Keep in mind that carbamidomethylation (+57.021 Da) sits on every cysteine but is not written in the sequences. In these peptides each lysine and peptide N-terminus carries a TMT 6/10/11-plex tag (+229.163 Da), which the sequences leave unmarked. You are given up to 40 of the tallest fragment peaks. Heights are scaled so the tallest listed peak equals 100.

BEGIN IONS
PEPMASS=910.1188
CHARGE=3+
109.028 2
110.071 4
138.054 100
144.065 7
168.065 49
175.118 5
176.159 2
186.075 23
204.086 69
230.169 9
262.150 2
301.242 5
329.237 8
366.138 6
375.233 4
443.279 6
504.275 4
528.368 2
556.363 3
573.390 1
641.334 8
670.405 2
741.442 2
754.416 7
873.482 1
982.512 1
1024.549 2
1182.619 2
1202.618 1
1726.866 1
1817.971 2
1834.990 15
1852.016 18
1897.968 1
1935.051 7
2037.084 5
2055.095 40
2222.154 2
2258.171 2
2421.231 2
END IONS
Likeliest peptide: VNLNASNGVLHELSR carrying about 876 Da of N-glycan of unsettled composition, probability 0.90
Precursor neutral mass: 2727.335 Da
Assigned peaks: imm H = 110.071, HexNAc fragment oxonium = 138.054, HexNAc fragment oxonium = 144.065, HexNAc-2H2O oxonium = 168.065, y1 = 175.118, HexNAc-H2O oxonium = 186.075, HexNAc oxonium = 204.086, cleaved tag = 230.169, y2 = 262.150, a1 = 301.242, b1 = 329.237, HexHexNAc oxonium = 366.138, y3 = 375.233, b2 = 443.279, y4 = 504.275, a3 = 528.368, b3 = 556.363, y5 = 641.334, b4 = 670.405, b5 = 741.442, y6 = 754.416, b8-NH3 = 982.512, y9 = 1024.549, y11 = 1182.619, Y2+Fuc^2 = 1202.618, Y0 = 1852.016, Y1 = 2055.095, Y2 = 2258.171

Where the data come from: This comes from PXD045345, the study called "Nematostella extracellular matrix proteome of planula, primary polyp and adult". Source organism: Nematostella vectensis. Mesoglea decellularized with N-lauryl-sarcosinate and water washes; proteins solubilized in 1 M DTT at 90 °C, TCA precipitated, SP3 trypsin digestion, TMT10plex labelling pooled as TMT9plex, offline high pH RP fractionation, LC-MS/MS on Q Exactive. The sample: material: decellularized mesoglea (extracellular matrix). Digestion: trypsin. Spectrometer: Q Exactive.